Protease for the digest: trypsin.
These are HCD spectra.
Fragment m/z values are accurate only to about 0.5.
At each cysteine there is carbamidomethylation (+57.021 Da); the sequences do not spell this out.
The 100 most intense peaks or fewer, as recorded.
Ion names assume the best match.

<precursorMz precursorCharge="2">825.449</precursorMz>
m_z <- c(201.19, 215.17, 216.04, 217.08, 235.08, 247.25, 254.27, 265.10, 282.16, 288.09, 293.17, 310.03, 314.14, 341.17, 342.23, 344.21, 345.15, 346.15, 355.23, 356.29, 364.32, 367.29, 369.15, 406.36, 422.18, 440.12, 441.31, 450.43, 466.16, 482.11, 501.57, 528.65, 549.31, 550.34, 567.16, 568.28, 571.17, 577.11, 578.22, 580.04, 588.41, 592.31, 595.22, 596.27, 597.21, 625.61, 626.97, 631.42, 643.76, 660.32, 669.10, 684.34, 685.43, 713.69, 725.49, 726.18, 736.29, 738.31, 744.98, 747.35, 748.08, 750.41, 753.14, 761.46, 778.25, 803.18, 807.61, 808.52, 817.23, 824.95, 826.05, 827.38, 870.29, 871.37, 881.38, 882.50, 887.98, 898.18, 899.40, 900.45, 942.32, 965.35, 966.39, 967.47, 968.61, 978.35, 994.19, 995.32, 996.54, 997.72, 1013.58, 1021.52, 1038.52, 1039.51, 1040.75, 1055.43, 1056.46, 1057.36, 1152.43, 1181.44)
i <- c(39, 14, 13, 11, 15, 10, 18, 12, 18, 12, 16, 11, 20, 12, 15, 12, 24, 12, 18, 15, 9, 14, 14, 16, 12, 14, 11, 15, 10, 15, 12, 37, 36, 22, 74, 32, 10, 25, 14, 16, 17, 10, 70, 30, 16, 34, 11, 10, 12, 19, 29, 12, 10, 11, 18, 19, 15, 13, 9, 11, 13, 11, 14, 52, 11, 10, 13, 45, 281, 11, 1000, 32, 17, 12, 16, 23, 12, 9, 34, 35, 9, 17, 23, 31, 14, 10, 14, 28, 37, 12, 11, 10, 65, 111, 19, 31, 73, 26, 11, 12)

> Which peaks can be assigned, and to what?
588.41 = y5; 1055.43 = y9; 528.65 = y9²⁺; 625.61 = y11²⁺; 669.10 = y12²⁺; 201.19 = b2; 595.22 = b6; 684.34 = y6-NH3; 1038.52 = y9-NH3; 440.12 = b5-H2O; 577.11 = b6-H2O; 567.16 = a6; 817.23 = precursor-NH3²⁺; 596.27 = b6 isotope

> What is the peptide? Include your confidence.
1) EALSGHPAWLSGLRR (prob. 99%)

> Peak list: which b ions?
b2 and b6.

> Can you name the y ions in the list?
y5, y9, y11 and y12.